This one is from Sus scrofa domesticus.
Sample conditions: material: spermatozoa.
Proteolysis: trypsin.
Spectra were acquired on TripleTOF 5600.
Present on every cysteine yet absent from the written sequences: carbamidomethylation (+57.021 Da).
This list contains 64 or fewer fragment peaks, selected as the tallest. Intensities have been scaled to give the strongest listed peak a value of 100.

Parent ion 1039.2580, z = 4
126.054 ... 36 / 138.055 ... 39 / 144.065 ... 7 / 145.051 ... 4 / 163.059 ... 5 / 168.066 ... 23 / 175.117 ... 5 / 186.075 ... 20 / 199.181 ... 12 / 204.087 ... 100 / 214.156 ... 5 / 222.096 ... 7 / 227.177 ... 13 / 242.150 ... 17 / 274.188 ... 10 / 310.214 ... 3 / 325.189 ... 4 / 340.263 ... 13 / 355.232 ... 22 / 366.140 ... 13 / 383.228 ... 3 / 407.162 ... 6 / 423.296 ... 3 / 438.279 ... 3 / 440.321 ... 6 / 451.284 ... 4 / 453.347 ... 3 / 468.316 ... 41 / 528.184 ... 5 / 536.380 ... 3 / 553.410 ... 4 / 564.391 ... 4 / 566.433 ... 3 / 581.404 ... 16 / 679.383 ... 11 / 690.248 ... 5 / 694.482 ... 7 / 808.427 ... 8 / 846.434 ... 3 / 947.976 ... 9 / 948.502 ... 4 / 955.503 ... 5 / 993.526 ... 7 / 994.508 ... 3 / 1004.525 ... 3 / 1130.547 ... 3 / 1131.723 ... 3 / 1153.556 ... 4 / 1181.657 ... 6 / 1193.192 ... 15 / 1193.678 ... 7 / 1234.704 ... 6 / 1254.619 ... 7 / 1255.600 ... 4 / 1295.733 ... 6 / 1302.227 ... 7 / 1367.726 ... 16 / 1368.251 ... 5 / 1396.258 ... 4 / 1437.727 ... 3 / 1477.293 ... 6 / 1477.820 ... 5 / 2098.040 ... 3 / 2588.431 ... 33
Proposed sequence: IILQILPLNLTCGKEYLEVR carrying about 1769 Da of N-glycan of unsettled composition
Conf.: 90%
Labelled peaks:
m/z 138.055: ox HexNAc fragment
m/z 144.065: ox HexNAc fragment
m/z 168.066: ox HexNAc-2H2O
m/z 175.117: y1
m/z 186.075: ox HexNAc-H2O
m/z 199.181: a2
m/z 204.087: ox HexNAc
m/z 214.156: int. LQ-CO
m/z 227.177: b2
m/z 242.150: int. LQ
m/z 274.188: y2
m/z 325.189: int. PLN
m/z 340.263: b3
m/z 355.232: int. ILQ
m/z 366.140: ox HexHexNAc
m/z 440.321: a4
m/z 451.284: b4-NH3
m/z 468.316: b4
m/z 528.184: ox Hex2HexNAc
m/z 553.410: a5
m/z 581.404: b5
m/z 679.383: y5
m/z 694.482: b6
m/z 808.427: y6
m/z 846.434: y14++
m/z 993.526: y8
m/z 1153.556: y9
m/z 1193.192: Y0++
m/z 1254.619: y10
m/z 1367.726: Y1+Fuc++
m/z 1396.258: Y2++
m/z 1477.293: Y3++
m/z 2588.431: Y1